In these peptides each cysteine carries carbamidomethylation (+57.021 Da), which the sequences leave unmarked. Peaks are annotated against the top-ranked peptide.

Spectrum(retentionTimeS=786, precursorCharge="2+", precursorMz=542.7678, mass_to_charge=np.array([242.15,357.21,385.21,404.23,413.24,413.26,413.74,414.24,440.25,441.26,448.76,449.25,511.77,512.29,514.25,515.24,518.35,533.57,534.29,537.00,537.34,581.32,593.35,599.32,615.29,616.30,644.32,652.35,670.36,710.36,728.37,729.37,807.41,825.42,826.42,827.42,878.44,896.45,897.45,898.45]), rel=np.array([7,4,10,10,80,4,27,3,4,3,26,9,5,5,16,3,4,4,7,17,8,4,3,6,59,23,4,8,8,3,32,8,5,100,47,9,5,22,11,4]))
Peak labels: 385.21: y4, 514.25: y5 +E, 615.29: y6 +T, 728.37: y7 +L, 825.42: y8 +P, 413.24: y8^2+, 896.45: y9 +A, 448.76: y9^2+, 357.21: b4, 710.36: y7-H2O, 807.41: y8-H2O, 404.23: y8-H2O^2+, 878.44: y9-H2O, 242.15: b3-H2O, 515.24: y5 isotope, 616.30: y6 isotope, 729.37: y7 isotope, 826.42: y8 isotope, 897.45: y9 isotope
Leading candidate: TSAPLTEASAH
Est. probability: 99%
Could also be: none found
PTMs: none; Monoisotopic mass: 1083.5197 Da; Mass error: +1.3 ppm; Matched intensity: 76%; Bond coverage: 6 of 10; Organism: Homo sapiens

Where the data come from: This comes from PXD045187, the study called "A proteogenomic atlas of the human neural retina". Sample source (organism): Homo sapiens. Sample details: material: neural retina; clinical group: healthy (no visual impairment). Digestion enzyme: chymotrypsin. Which instrument? timsTOF Pro 2. The fragment scans are low resolution (about ±0.5 m/z).